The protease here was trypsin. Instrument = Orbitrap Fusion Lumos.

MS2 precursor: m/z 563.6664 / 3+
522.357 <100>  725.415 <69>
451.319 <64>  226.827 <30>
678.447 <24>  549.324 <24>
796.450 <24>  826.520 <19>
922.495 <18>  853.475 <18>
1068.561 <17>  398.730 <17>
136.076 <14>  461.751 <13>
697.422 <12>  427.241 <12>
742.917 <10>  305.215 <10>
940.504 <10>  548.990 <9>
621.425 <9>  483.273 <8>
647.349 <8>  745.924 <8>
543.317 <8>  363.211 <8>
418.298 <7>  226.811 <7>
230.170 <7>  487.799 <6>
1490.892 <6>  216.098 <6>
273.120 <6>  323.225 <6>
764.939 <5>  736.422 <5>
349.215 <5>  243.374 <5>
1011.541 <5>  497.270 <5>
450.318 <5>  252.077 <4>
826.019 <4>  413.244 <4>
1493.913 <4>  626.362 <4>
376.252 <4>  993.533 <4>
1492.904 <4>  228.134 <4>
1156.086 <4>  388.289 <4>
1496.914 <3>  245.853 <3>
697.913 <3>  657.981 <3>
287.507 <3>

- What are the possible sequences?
  (tmtpro)-LSGYAGSAGVAK(tmtpro)
Confidence: 99%

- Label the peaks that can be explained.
  - 451.319: y1
- 522.357: y2
- 621.425: y3
- 678.447: y4
- 418.298: b1
- 725.415: b4
- 796.450: b5
- 853.475: b6
- 940.504: b7
- 1011.541: b8
- 1068.561: b9
- 922.495: b7-H2O
- 993.533: b8-H2O
- 697.422: a4
- 216.098: internal AGS
- 228.134: internal AGV
- 273.120: internal GSAG
- 136.076: imm. Y
- 305.215: intact tag

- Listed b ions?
  b1, b4, b5, b6, b7, b8 and b9.

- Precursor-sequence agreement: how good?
  The calculated value is m/z 563.6657, and the resulting error is +1.2 ppm.

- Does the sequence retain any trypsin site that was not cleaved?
  Missed sites: 0.

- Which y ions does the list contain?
  y1, y2, y3 and y4.